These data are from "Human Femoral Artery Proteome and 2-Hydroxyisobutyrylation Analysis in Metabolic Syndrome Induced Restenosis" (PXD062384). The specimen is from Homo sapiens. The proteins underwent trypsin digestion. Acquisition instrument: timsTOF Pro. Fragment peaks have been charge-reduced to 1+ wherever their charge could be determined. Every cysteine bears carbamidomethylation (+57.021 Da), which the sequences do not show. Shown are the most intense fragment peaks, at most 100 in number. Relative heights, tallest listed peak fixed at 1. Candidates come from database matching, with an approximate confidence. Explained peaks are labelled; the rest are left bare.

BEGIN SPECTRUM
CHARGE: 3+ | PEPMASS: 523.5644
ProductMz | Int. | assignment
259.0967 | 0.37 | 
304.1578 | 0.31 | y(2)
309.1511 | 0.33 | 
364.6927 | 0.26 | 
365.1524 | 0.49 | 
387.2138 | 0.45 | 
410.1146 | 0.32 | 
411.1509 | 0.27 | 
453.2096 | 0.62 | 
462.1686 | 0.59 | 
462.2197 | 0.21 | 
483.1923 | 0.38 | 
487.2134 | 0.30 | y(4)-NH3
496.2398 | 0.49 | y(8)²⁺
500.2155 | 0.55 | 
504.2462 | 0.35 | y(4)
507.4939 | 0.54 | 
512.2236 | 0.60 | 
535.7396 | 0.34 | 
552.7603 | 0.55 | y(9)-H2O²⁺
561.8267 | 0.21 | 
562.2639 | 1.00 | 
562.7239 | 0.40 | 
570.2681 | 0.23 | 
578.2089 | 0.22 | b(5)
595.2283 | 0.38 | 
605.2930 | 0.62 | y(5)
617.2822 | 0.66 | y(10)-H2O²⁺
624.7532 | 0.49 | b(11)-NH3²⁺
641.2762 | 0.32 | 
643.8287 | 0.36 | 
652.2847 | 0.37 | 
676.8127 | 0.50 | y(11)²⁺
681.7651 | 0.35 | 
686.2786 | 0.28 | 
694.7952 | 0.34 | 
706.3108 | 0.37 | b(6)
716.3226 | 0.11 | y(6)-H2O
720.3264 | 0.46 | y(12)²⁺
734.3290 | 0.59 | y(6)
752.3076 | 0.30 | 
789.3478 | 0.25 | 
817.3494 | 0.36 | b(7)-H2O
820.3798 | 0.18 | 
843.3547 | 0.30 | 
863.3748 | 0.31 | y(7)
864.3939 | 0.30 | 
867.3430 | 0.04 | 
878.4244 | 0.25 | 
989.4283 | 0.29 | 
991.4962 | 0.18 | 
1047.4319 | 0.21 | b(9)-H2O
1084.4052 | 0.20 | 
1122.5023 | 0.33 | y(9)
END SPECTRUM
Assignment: ESTEMKEETAEER
Confidence: high
Theoretical neutral mass: 1567.6672 Da
Precursor mass error: +2.7 ppm
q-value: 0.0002
Protein: E3 ubiquitin-protein ligase RNF123 (RNF123, Q5XPI4)
Residues: 468-480
Organism: Homo sapiens
Measured neutral mass: 1567.671 Da
Residues whose order the peaks leave open: T3-E4, A10-E11, E12-R13